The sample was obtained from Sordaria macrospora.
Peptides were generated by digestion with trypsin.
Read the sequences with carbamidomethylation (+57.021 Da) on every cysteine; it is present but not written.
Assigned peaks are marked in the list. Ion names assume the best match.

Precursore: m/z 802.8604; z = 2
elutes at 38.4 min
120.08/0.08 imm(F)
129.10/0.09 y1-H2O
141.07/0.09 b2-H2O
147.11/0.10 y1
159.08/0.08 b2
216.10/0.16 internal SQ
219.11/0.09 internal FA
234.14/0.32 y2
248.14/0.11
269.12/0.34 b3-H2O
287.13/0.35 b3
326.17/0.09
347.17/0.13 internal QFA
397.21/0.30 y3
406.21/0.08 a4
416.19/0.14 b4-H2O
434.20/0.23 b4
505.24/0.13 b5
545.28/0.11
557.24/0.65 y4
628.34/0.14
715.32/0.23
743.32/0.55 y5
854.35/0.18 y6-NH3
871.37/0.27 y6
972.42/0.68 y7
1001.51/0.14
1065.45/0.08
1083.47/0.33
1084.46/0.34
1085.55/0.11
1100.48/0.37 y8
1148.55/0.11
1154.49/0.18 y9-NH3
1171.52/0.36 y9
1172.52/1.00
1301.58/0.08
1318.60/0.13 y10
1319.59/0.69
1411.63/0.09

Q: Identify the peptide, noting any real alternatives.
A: ASQFAQTQWCYSK
Certainty: high
Also possible: none close

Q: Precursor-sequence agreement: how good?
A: Against the calculated m/z of 802.8617, the error is -1.7 ppm.

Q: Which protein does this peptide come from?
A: Fumarylacetoacetase-like C-terminal domain-containing protein (SMACR_01852, A0A8S9A0D3), residues 169 to 181.

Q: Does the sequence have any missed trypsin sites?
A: No missed cleavages.

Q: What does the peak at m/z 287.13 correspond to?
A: What appears at m/z 287.13 is b3, namely the first 3 residues (ASQ), charge 1+.